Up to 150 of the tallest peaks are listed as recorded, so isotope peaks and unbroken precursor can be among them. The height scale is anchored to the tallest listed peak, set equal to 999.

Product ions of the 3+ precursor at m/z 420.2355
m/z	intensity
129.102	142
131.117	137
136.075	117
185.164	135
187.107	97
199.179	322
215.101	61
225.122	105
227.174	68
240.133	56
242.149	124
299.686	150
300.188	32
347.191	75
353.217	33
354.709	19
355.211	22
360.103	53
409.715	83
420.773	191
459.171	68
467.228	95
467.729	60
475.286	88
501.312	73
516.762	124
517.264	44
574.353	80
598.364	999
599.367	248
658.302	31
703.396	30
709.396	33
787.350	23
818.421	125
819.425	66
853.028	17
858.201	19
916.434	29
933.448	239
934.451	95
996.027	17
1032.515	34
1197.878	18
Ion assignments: 347.191 y_3 +AEK, 475.286 y_4 +K, 574.353 y_5 +V, 703.396 y_6 +E, 818.421 y_7 +D, 409.715 y_7^2, 933.448 y_8 +D, 467.228 y_8^2, 1032.515 y_9 +V, 516.762 y_9^2, 227.174 b_2 +II, 129.102 y_1-H2O, 199.179 a_2, 360.103 internal-DDE, 459.171 internal-VDDE, 467.729 y_8^2+i, 517.264 y_9^2+i, 819.425 y_7+i, 934.451 y_8+i
Peptide call: IIVDDEVKAEK (very strong)
Precursor mass error: +2.4 ppm | Explained intensity: 40% | Bonds covered: 7 of 10 | Protein match: MmpS4 (mmpS4, Q2YHI9)

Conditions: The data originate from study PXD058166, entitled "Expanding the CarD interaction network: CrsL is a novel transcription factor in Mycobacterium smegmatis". The sample originates from Mycolicibacterium smegmatis. FLAG pull-downs were used to find interaction partners of the essential transcription factor CarD and of ApeB in Mycobacterium smegmatis. Eluates from CarD-FLAG, ApeB-FLAG and untagged wild-type strains were analysed at exponential and stationary growth phase, one run each. The sample: material: cells; genotype: ApeB-FLAG; treatment: anhydrotetracycline induction; dose: 10 ng/mL anhydrotetracycline; time: stationary phase (24 h); medium: Middlebrook 7H9 with 0.2% glycerol and 0.05% Tween 80; extract: anti-FLAG immunoprecipitation eluate. Protease used: trypsin. MS instrument: Orbitrap Fusion Lumos | fragmentation: HCD.